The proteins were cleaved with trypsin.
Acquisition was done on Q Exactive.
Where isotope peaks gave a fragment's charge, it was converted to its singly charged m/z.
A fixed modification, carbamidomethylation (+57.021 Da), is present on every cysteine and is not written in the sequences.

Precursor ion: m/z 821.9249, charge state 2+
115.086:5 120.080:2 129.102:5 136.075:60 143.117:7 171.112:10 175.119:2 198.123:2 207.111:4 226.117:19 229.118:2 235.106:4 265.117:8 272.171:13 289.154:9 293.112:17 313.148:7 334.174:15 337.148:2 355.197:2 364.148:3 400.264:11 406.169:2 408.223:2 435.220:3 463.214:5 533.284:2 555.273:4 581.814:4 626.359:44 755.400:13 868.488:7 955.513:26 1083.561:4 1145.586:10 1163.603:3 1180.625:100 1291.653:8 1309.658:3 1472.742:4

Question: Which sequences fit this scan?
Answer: VAYEPQSLEPEKPR
Match probability: 99%

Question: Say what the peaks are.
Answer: 1180.625 is y10, 136.075 is Imm-Y, 626.359 is y5, 955.513 is y8, 226.117 is internal-PQ, 293.112 is internal-YE, 334.174 is b3, 272.171 is y2, 755.400 is y6, 400.264 is y3, 171.112 is b2, 1291.653 is y11-H2O, 265.117 is internal-YE-CO, 868.488 is y7, 143.117 is a2, 313.148 is internal-PQS, 463.214 is b4, 1083.561 is y9, 555.273 is internal-PQSLE, 235.106 is internal-AY, 1472.742 is y12, 207.111 is internal-AY-CO, 581.814 is y10-H2O^2+, 435.220 is a4, 364.148 is internal-AYE, 1309.658 is y11, 1163.603 is y10-NH3, 175.119 is y1, 198.123 is internal-PQ-CO, 533.284 is y9-H2O^2+, 355.197 is internal-PEK

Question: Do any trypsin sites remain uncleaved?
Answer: The peptide contains none.